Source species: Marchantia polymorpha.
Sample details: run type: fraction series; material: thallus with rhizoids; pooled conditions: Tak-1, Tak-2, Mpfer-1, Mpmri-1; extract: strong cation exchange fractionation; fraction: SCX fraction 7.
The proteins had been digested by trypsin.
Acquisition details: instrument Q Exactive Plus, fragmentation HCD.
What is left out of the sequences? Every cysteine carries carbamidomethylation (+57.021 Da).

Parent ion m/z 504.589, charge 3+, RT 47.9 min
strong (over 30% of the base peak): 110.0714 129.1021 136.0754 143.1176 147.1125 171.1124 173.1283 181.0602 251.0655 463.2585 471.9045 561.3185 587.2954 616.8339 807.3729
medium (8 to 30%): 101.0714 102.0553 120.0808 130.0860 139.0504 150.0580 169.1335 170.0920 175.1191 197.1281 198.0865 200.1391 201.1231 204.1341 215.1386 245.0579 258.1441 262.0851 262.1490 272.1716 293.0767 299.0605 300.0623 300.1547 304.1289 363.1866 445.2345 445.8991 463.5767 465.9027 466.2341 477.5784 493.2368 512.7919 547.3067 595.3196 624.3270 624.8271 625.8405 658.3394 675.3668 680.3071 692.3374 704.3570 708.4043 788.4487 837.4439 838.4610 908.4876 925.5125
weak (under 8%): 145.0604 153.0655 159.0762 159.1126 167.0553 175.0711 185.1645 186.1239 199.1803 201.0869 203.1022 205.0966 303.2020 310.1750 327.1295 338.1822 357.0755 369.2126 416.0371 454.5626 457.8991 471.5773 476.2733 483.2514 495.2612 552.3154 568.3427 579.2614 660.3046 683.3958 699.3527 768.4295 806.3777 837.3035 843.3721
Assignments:
y1 147.1125
y3 363.1866
y4 476.2733
y5 547.3067
y6 675.3668
y7 788.4487
y8 925.5125
y8^2 463.2585
y9^2 512.7919
y10^2 561.3185
y11^2 625.8405
y12^2 699.3527
b2 262.0851
y1-H2O 129.1021
y1-NH3 130.0860
y2-H2O 258.1441
y6-NH3 658.3394
y8-NH3 908.4876
y10-H2O^2 552.3154
y11-H2O^2 616.8339
b2-CH4SO 198.0865
b2-NH3 245.0579
b3-CH4SO 327.1295
b6-CH4SO 660.3046
precursor-CH4SO^3 483.2514
immonium Q 101.0714
immonium E 102.0553
immonium H 110.0714
Peptide matches:
- NM(ox)EPVHLQALSEK (99%)
Modifications: oxidation on M2 | Formula: C64H106N18O22S | Calculated monoisotopic mass: 1510.7450 Da | Matched intensity: 38% | Bonds covered: 11 of 12 | From protein: BTB domain-containing protein (AXG93_903s1160, A0A176W107)
Likely co-fragmented peptide: VAELGTVYR, charge 2, m/z 504.28; its peaks: b2 171.1124, y1 175.1191, b3 300.1547, y2 338.1822, y5 595.3196, y6 708.4043, y7 837.4439